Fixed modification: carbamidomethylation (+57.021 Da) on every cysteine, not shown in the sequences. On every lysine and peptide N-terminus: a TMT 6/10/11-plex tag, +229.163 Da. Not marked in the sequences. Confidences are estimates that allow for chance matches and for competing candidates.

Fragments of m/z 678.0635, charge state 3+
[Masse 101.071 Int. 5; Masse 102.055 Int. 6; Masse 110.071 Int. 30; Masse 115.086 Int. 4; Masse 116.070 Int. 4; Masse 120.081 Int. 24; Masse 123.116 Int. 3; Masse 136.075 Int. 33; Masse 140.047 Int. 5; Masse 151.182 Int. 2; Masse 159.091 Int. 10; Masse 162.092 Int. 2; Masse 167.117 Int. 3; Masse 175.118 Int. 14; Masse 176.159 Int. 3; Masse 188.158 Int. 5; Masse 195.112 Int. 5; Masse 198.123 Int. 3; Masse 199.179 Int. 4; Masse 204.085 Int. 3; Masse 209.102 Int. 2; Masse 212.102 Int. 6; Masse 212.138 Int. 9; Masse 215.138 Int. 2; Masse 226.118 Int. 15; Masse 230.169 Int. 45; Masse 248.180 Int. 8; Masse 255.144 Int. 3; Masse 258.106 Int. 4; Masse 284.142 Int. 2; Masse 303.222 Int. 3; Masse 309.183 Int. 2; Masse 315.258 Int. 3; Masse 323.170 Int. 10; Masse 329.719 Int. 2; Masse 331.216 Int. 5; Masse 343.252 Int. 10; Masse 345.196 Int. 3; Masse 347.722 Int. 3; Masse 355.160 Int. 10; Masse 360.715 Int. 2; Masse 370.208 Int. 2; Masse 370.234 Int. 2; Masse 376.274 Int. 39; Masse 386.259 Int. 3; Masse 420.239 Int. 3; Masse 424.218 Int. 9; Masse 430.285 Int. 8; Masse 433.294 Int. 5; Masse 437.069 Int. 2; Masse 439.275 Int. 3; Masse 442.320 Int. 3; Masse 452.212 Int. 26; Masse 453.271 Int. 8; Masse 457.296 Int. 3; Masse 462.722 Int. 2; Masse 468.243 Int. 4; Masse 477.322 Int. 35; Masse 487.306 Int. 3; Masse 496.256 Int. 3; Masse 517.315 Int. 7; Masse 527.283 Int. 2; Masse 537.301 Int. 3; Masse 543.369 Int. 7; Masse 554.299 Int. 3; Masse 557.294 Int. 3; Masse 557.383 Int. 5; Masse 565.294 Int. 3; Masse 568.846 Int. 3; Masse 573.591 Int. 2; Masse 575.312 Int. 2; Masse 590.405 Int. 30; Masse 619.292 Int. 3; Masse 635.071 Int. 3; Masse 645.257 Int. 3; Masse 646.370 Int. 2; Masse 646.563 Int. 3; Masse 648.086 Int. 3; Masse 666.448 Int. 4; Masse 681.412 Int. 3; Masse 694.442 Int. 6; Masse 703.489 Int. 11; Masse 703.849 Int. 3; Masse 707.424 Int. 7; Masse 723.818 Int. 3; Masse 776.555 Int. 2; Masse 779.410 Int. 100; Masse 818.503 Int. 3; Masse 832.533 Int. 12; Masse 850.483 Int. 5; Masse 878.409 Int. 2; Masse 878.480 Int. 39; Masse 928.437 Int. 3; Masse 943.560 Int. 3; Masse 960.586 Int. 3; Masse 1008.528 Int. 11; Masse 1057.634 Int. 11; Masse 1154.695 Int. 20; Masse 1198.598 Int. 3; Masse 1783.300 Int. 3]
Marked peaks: b5 (779.410) | whole tag (230.169) | b6 (878.480) | y1 (376.274) | y2 (477.322) | y3 (590.405) | int(PPQE) (452.212) | imm. F (120.081) | y8 (1154.695) | int(PQ) (226.118) | y5 (832.533) | y4 (703.489) | y7 (1057.634) | int(PQE) (355.160) | int(PPQ) (323.170) | b2 (430.285) | b3 (517.315) | imm. E (102.055) | imm. Q (101.071) | int(PP) (195.112) | a6 (850.483) | b1 (331.216) | int(PQEI) (468.243) | int(QE) (258.106) | int(PPQEI) (565.294) | y6 (960.586) | int(PP-CO) (167.117) | y6-NH3 (943.560) | a1 (303.222) | y8-H2O++ (568.846) | int(PQ-CO) (198.123) | int(LT) (215.138) | b4-H2O (646.370)
Leading candidate: TVSFDVPPQEILTK
Confidence: near certain
Mods: only the fixed ones
Elemental formula: C88[13C]8H156N18[15N]2O27
Monoisotopic mass: 2031.1658 Da
Precursor error: +1.4 ppm
Explained intensity: 61%
Backbone bonds with an ion: 12 of 13
Order not fixed by the main ion series: F4-D5

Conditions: The analysed material came from Nematostella vectensis. Conditions of this sample: material: decellularized mesoglea (extracellular matrix). Proteolytic enzyme: trypsin. Data acquired on Q Exactive.